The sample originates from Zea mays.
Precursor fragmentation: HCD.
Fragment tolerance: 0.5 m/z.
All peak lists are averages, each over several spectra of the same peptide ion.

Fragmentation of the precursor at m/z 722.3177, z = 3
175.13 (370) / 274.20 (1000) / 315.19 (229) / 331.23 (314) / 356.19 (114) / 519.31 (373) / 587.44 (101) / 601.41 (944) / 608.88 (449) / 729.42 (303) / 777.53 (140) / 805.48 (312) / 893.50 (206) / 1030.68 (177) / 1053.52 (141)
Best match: ADC[Carbamidomethyl]TAIQPGQAC[Carbamidomethyl]YQPDDVR
How sure: 90%
Close rivals: none
Modifications: carbamidomethylation on C3 and carbamidomethylation on C12 | Chemical formula: C88H137N27O33S2 | Calculated mass: 2163.9314 Da | Intensity explained: 60% | Order not fixed by the main ion series: A1-A5, I6-Y13, P15-D17
Marked peaks: y2+ at 274.20, y5+ at 601.41, b5+ at 519.31, y1+ at 175.13, y6+ at 729.42, y6-H2O++ at 356.19